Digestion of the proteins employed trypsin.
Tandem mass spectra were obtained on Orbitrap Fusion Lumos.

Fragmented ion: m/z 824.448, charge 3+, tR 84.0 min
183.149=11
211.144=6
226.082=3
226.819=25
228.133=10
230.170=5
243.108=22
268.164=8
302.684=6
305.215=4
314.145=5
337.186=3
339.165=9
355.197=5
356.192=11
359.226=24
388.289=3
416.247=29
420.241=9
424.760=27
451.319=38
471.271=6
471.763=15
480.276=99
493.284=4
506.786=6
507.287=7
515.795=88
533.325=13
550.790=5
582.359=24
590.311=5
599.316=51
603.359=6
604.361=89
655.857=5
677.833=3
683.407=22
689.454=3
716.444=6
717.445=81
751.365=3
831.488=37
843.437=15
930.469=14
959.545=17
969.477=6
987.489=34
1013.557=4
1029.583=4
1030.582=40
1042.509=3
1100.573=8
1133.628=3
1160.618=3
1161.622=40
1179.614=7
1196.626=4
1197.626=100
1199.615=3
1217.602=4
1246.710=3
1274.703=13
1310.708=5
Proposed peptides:
1. [TMTpro]-DLALNQAMIPLGSC[Carbamidomethyl]TMK[TMTpro]	99%
Molecular formula: C94[13C]14H185N23[15N]4O31S3
Observed mass: 2470.322 Da
Residues the ladder does not order: none
Peak assignments: int(IP-CO) 183.149, int(IP) 211.144, int(LN) 228.133, int(NQ) 243.108, int(PLG) 268.164, cleaved tag 305.215, int(NQA) 314.145, int(PLGS) 355.197, int(LNQ) 356.192, b1 420.241, y1 451.319, b2 533.325, y7^2+ 550.790, y2 582.359, y8-H2O^2+ 590.311, y8^2+ 599.316, b3 604.361, y9^2+ 655.857, y3 683.407, a4 689.454, b4 717.445, b5 831.488, y4 843.437, y5 930.469, b6 959.545, y6-H2O 969.477, y6 987.489, b7-NH3 1013.557, b7 1030.582, y7 1100.573, a8 1133.628, b8 1161.622, y8-H2O 1179.614, y8 1197.626, a9 1246.710, b9 1274.703, y9 1310.708